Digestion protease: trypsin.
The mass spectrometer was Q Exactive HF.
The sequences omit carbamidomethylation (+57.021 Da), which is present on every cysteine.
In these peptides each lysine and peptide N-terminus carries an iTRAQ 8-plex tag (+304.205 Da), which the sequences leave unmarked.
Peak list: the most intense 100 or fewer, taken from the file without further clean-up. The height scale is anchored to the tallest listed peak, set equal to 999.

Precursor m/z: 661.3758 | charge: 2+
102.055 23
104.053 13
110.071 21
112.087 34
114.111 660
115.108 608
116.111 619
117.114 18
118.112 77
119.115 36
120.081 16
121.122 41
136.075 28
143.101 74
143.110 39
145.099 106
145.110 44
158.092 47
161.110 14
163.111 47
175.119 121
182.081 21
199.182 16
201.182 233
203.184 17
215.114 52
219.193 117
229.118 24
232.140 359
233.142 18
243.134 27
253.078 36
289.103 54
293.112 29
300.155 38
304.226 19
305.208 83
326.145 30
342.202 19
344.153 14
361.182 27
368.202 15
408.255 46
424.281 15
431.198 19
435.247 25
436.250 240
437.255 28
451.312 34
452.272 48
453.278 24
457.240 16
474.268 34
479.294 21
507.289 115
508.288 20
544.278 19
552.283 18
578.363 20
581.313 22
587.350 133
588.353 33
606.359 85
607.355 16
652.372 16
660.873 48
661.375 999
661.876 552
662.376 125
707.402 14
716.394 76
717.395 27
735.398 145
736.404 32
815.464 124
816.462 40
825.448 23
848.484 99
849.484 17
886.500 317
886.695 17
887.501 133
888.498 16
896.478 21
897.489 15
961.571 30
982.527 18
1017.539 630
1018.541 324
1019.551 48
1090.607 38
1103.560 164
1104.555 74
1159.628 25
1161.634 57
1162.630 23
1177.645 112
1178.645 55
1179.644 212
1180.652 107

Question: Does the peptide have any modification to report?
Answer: Nope.

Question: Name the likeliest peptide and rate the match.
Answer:
  MAVELLEGR 99%

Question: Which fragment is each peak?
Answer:
175.119	y1 +R
232.140	y2 +G
361.182	y3 +E
474.268	y4 +L
587.350	y5 +L
716.394	y6 +E
815.464	y7 +V
886.500	y8 +A
436.250	b1 +M
507.289	b2 +A
606.359	b3 +V
735.398	b4 +E
848.484	b5 +L
961.571	b6 +L
1090.607	b7 +E
158.092	y1-NH3
215.114	y2-NH3
344.153	y3-NH3
457.240	y4-NH3
408.255	a1
479.294	a2
578.363	a3
707.402	a4
652.372	parent-H2O++
661.375	parent++
229.118	internal VE
243.134	internal EL
300.155	internal AVE
342.202	internal VEL
102.055	E immonium
104.053	M immonium
112.087	R-NH3 immonium
114.111	tag reporter
115.108	tag reporter
116.111	tag reporter
117.114	tag reporter
118.112	tag reporter
119.115	tag reporter
121.122	tag reporter
233.142	y2 13C
437.255	b1 13C
508.288	b2 13C
588.353	y5 13C
661.876	parent++ 13C
662.376	parent++ 13C2
717.395	y6 13C
736.404	b4 13C
816.462	y7 13C
849.484	b5 13C
887.501	y8 13C
888.498	y8 13C2

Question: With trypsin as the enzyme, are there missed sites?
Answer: None present.

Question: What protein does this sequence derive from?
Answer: Calcium-activated chloride channel regulator-1-like protein (A0A7U3TPT3), residues 416 to 424.

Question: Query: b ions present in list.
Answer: b1, b2, b3, b4, b5, b6 and b7.

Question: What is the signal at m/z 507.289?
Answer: Peak at m/z 507.289, assigned b2: the first 2 residues (MA), charge 1+.